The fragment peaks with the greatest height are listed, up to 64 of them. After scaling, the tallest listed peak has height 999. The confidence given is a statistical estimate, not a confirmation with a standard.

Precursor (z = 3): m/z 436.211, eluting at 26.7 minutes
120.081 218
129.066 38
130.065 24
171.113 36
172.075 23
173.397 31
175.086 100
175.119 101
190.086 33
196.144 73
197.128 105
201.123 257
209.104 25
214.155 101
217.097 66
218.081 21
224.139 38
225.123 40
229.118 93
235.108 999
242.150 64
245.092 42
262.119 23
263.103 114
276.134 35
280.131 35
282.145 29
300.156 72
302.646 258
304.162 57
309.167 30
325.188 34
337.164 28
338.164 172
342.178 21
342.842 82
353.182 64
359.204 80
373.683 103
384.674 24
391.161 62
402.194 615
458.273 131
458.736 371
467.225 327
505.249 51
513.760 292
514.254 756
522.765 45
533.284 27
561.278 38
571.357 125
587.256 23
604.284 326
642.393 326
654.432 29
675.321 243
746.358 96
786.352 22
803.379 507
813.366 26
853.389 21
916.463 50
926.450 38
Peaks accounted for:
175.119 y1 +R
304.162 y2 +E
467.225 y3 +Y
604.284 y4 +H
302.646 y4 2+
675.321 y5 +A
338.164 y5 2+
746.358 y6 +A
373.683 y6 2+
803.379 y7 +G
402.194 y7 2+
916.463 y8 +L
458.736 y8 2+
522.765 y9 2+ +Q
263.103 b2 +DF
391.161 b3 +Q
587.256 y4-NH3
786.352 y7-NH3
513.760 y9-H2O 2+
514.254 y9-NH3 2+
245.092 b2-H2O
235.108 a2
129.066 internal GA
171.113 internal LG
209.104 internal AH
214.155 internal QL-CO
242.150 internal QL
276.134 internal FQ
337.164 internal GAAH
120.081 F immonium
Putative peptide: DFQLGAAHYER, very high
Modified residues: none
Elemental formula: C58H83N17O18
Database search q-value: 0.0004
Source protein: 3-isopropylmalate dehydrogenase (leuB, A0A0D8FWL2)
Measured neutral mass: 1305.611 Da
Cleavage: one end was not made by the enzyme
Order not shown by the fragments: D1-F2

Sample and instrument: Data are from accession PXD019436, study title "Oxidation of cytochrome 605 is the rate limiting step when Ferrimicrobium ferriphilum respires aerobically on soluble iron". The sample material stems from Ferrimicrobium acidiphilum DSM 19497. Proteins were subjected to digestion with trypsin. Precursors were fragmented using HCD; instrument: Orbitrap Fusion.